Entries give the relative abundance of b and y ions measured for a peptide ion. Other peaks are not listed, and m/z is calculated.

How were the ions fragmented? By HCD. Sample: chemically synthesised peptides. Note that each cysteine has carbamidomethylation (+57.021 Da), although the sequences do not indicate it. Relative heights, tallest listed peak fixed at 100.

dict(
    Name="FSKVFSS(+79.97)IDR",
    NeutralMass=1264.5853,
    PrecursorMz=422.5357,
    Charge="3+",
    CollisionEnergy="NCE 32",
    mz_array=np.array([175.119, 235.108, 290.146, 363.203, 403.230, 462.271, 516.250, 559.766, 570.228, 609.340, 657.260, 804.329, 903.397]),
    intensity_array=np.array([100, 20, 73, 20, 48, 71, 4, 7, 5, 8, 7, 26, 17]),
    ion=["y1", "b2", "y2", "b3", "y3", "b4", "y8^2+", "y9^2+", "y4", "b5", "y5", "y6", "y7"]
)

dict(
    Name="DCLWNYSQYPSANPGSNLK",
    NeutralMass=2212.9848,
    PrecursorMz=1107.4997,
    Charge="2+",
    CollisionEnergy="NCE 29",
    mz_array=np.array([147.113, 260.197, 276.065, 374.240, 389.149, 461.272, 518.293, 575.228, 615.346, 689.271, 729.389, 800.426, 852.334, 887.458, 913.429, 939.367, 984.511, 1067.425, 1147.574, 1230.488, 1275.633, 1362.665, 1525.728, 1639.771]),
    intensity_array=np.array([2, 3, 25, 3, 32, 3, 3, 16, 72, 10, 22, 6, 19, 6, 2, 4, 100, 4, 29, 8, 5, 17, 4, 2]),
    ion=["y1", "y2", "b2", "y3", "b3", "y4", "y5", "b4", "y6", "b5", "y7", "y8", "b6", "y9", "y16^2+", "b7", "y10", "b8", "y11", "b9", "y12", "y13", "y14", "y15"]
)

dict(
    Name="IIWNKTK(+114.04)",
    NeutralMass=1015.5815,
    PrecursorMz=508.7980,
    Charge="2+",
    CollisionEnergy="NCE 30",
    mz_array=np.array([227.175, 261.156, 362.203, 395.714, 413.255, 452.256, 490.298, 604.341, 756.440, 790.421, 903.505]),
    intensity_array=np.array([23, 7, 15, 5, 1, 9, 19, 27, 1, 100, 13]),
    ion=["b2", "y1", "y2", "y5^2+", "b3", "y6^2+", "y3", "y4", "b6", "y5", "y6"]
)

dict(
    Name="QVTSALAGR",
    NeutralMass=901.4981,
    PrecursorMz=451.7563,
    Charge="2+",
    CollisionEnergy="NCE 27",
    mz_array=np.array([175.119, 228.134, 232.140, 287.669, 303.178, 329.182, 338.193, 416.262, 487.299, 574.331, 675.378, 774.447]),
    intensity_array=np.array([4, 15, 12, 2, 31, 6, 6, 44, 36, 41, 100, 5]),
    ion=["y1", "b2", "y2", "y6^2+", "y3", "b3", "y7^2+", "y4", "y5", "y6", "y7", "y8"]
)